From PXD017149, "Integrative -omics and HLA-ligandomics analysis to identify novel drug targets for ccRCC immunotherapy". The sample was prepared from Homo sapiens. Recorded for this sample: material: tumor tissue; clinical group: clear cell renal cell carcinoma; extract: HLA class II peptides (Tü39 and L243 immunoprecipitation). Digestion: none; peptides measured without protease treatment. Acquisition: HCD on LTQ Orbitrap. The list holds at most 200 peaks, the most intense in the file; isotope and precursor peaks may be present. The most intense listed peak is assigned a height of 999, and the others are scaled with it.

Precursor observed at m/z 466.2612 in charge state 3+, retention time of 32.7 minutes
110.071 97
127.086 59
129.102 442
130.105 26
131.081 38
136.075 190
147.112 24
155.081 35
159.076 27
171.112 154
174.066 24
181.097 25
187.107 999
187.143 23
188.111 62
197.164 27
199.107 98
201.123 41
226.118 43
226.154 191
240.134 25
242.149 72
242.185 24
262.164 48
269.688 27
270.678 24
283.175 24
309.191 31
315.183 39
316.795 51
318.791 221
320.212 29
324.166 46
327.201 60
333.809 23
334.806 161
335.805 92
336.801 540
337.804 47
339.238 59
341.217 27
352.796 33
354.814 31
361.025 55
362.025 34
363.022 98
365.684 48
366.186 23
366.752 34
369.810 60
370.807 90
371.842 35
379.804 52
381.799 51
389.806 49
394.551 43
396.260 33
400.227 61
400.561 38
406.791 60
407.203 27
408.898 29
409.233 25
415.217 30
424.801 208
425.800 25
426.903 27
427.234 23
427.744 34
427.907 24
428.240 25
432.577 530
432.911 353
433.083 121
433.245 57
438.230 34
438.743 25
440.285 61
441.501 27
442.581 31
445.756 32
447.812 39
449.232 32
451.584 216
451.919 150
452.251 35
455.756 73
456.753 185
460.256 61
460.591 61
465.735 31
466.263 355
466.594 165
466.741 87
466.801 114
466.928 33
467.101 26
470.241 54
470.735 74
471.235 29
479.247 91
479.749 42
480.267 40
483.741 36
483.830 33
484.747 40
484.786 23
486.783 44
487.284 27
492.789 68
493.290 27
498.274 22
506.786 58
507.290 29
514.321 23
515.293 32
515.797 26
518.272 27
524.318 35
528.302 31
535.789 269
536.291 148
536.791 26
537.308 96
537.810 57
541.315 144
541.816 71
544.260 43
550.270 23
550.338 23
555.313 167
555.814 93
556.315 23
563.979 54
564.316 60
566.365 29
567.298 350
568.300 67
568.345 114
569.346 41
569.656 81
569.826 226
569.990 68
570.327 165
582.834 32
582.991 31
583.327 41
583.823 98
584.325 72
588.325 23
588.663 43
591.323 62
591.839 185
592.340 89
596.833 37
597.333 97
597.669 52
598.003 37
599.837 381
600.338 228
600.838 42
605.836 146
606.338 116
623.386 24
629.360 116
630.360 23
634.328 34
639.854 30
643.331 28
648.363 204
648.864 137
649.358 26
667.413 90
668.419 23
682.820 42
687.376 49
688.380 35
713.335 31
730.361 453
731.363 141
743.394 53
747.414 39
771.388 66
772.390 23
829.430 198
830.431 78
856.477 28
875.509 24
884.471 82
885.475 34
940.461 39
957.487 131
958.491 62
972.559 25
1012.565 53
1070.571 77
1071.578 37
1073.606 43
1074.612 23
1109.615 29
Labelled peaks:
- y(2), 187.107
- y(11)^3, 432.577
- y(6), 730.361
- y(10)^2, 599.837
- precursor^3, 466.263
- y(11)^3 isotope, 432.911
- y(5), 567.298
- y(9)^2, 535.789
- y(10)^2 isotope, 600.338
- y(11)^2, 648.363
- y(7), 829.430
- int PK, 226.154
- imm(Y), 136.075
- precursor^3 isotope, 466.594
- a(2), 171.112
- y(9)^2 isotope, 536.291
- b(10)^2, 605.836
- y(6) isotope, 731.363
- y(11)^2 isotope, 648.864
- y(8), 957.487
- b(10)^2 isotope, 606.338
- b(5), 568.345
- b(2), 199.107
- imm(H), 110.071
- b(9)^2, 537.308
- y(8)^2, 479.247
- b(6), 667.413
- y(7) isotope, 830.431
- y(9), 1070.571
- y(8)-NH3^2, 470.735
- int IQ, 242.149
- y(5) isotope, 568.300
- y(2) isotope, 188.111
- y(8) isotope, 958.491
- y(10)-NH3^2, 591.323
- precursor-H2O^3, 460.256
- y(10)^3, 400.227
- b(4), 440.285
- precursor-H2O^3 isotope, 460.591
- b(3), 327.201
- int PKI, 339.238
- b(9)^2 isotope, 537.810
- y(11)^3 2nd isotope, 433.245
- y(8)-H2O^2, 470.241
- y(6)^2, 365.684
- y(3), 324.166
- b(9), 1073.606
- int YSRH, 544.260
- y(10)^2 2nd isotope, 600.838
- y(8)^2 isotope, 479.749
- b(5) isotope, 569.346
- y(4), 480.267
- y(8)-NH3, 940.461
- y(10)^3 isotope, 400.561
- b(10)-H2O^2, 596.833
- y(9) isotope, 1071.578
- precursor^3 2nd isotope, 466.928
- y(6)-NH3, 713.335
- b(3)-H2O, 309.191
- b(9)-H2O^2, 528.302
- y(7)^2, 415.217
- y(11)-NH3^2, 639.854
- int PKIQV, 566.365
- y(8)-NH3^2 isotope, 471.235
- int YSR, 407.203
- int IQV, 341.217
- y(9)^2 2nd isotope, 536.791
- b(2)-H2O, 181.097
- int KI, 242.185
- b(5)-H2O, 550.338
- y(5)-NH3, 550.270
- y(6)^2 isotope, 366.186
- b(9) isotope, 1074.612
- b(6) isotope, 668.419
Peptide: TPKIQVYSRHPA
Certainty: 0.99
Theoretical neutral mass: 1395.7623 Da; Precursor error: -0.4 ppm; Explained intensity: 52%; Bonds covered: 10 of 11; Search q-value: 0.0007; Protein match: Beta-2-microglobulin (B2M, P61769); Taxon: Homo sapiens; Observed mass: 1395.762 Da